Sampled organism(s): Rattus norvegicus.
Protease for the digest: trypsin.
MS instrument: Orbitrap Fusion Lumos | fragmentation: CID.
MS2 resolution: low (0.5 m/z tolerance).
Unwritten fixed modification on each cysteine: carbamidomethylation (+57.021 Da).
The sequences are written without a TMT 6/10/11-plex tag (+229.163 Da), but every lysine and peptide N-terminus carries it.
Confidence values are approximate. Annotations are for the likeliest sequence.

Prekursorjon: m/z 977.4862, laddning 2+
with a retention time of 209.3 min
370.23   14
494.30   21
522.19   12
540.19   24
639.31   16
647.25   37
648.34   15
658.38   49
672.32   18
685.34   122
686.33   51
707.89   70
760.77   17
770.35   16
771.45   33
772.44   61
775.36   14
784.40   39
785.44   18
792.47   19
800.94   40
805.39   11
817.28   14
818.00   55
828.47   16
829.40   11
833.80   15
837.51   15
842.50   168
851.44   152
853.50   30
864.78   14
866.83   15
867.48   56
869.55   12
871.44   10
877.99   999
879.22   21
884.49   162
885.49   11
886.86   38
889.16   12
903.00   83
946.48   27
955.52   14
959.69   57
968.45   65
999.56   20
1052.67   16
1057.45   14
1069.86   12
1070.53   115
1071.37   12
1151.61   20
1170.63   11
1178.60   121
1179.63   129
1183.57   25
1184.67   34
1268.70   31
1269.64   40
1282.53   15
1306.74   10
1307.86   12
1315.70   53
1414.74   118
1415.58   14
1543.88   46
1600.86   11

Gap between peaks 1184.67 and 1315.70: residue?
The spacing comes out at 131.03. That corresponds to methionine (M), residue mass 131.04.

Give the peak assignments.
{"y(5)+": 540.19, "y(11)+": 1183.57, "b(6)+": 771.45, "b(10)+": 1184.67, "b(11)+": 1315.70, "b(12)+": 1414.74, "b(13)+": 1543.88, "b(7)+ or y(8)+": 884.49, "y(10)+ or b(9)+": 1070.53, "precursor-H2O++": 968.45, "b(12)+ iso1": 1415.58}

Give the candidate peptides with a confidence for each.
SGLGQVIDANMVEGTAY (near certain, 99%)

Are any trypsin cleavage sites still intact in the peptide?
No, none.